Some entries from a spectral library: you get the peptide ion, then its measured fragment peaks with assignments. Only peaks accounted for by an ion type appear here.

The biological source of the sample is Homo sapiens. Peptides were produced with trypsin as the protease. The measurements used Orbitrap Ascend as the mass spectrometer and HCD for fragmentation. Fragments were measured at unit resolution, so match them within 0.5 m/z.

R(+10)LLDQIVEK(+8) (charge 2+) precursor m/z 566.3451
137.14 45 y1-H2O+
155.19 22 y1+
284.15 29 y2+
318.78 8 b5++
383.28 28 y3+
393.33 11 b3+
508.34 63 b4+
557.40 24 parent-H2O++
607.43 9 y5-NH3+
618.35 9 b5-H2O+
636.44 85 b5+
731.44 13 b6-H2O+
749.54 100 b6+
830.52 8 b7-H2O+
848.56 64 b7+
849.37 10 b7+ M+1
977.62 51 b8+
Match probability: 0.99

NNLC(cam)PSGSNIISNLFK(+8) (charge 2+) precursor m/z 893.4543
201.11 12 a2+
212.02 9 b2-NH3+
229.07 50 b2+
302.12 7 y2+
325.07 16 b3-NH3+
342.18 38 b3+
502.14 9 b4+
616.36 21 y5+
669.40 10 b6-NH3+
729.52 12 y6+
944.48 23 b9+
945.53 16 b9+ M+1
1187.74 9 y11+
1284.72 100 y12+
1444.66 23 y13+
1540.75 8 y14-NH3+
Match probability: 0.99

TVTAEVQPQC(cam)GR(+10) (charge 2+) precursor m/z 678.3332
173.12 44 a2+
185.09 5 y1+
201.09 19 b2+
284.18 9 b3-H2O+
302.08 24 b3+
355.27 9 b4-H2O+
373.17 4 b4+
484.29 8 b5-H2O+
502.28 6 b5+
530.29 5 y4+
583.33 5 b6-H2O+
601.30 5 b6+
609.26 9 y5-H2O+
627.36 100 y5+
737.38 9 y6-H2O+
755.42 40 y6+
854.50 46 y7+
855.36 4 y7+ M+1
965.49 6 y8-H2O+
983.55 31 y8+
1054.54 24 y9+
1155.56 53 y10+
1156.75 4 y10+ M+1
Match probability: 0.99

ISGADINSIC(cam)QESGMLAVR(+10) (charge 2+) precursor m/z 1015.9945
185.07 20 y1+
355.15 21 y3+
426.16 24 b5-H2O+
444.13 36 b5+
468.13 21 y4+
529.32 18 a6+
557.32 18 b6+
654.51 18 b7-NH3+
740.54 21 b8-H2O+
743.33 39 y7+
872.48 30 y8+
1000.66 54 y9+
1007.08 19 parent-H2O++
1160.57 100 y10+
1273.63 42 y11+
1360.66 64 y12+
1474.62 96 y13+
1563.68 23 b15+
1587.67 22 y14+
Match probability: 0.99

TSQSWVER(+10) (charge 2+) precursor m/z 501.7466
161.11 21 a2+
185.09 23 y1+
314.07 19 y2+
413.26 23 y3+
492.79 41 parent-H2O++
599.35 40 y4+
686.38 100 y5+
797.44 17 y6-NH3+
814.52 40 y6+
Match probability: 0.99

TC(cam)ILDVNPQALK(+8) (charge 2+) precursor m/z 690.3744
155.13 9 y1+
234.04 17 a2+
262.02 78 b2+
339.17 13 y3+
375.18 35 b3+
564.35 58 y5+
603.33 11 b5+
678.46 29 y6+
777.50 35 y7+
892.51 59 y8+
1005.65 100 y9+
1118.68 59 y10+
Match probability: 0.99